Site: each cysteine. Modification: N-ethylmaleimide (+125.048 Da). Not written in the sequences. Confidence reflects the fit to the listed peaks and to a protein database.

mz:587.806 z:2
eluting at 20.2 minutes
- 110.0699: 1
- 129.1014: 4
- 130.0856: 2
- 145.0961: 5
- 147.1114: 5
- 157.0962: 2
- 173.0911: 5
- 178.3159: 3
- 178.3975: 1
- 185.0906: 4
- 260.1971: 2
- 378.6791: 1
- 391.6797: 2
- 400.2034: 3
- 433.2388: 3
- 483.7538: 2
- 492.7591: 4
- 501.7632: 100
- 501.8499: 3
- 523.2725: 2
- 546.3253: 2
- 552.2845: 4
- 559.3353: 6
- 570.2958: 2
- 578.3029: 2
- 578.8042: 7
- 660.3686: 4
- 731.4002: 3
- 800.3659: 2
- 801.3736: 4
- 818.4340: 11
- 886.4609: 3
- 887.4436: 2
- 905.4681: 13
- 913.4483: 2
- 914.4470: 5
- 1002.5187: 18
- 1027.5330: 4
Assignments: y1-H2O at 129.1014, y1-NH3 at 130.0856, a2 at 145.0961, y1 at 147.1114, int. PS-CO at 157.0962, b2 at 173.0911, int. PS at 185.0906, y4 at 433.2388, y10-H2O++ at 492.7591, y10++ at 501.7632, y5 at 546.3253, y11++ at 552.2845, prec-H2O++ at 578.8042, y6 at 660.3686, y7 at 731.4002, y8 at 818.4340, y9-H2O at 887.4436, y9 at 905.4681, y10 at 1002.5187
Sequences that fit:
- ATPSSANIGQTK (near certain)
Mods: none
Molecular formula: C48H83N15O19
Calculated monoisotopic mass: 1173.5990 Da
Bond coverage: 9 of 11
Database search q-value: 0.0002
Measured neutral mass: 1173.597 Da

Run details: Organisms in this study: Yarrowia lipolytica and Rhodotorula toruloides. Conditions of this sample: strain: IFO0880; material: cells; method: label-free data-dependent acquisition, Orbitrap Fusion Lumos. Enzymatic digestion was performed using trypsin. Fragment ions were generated by HCD.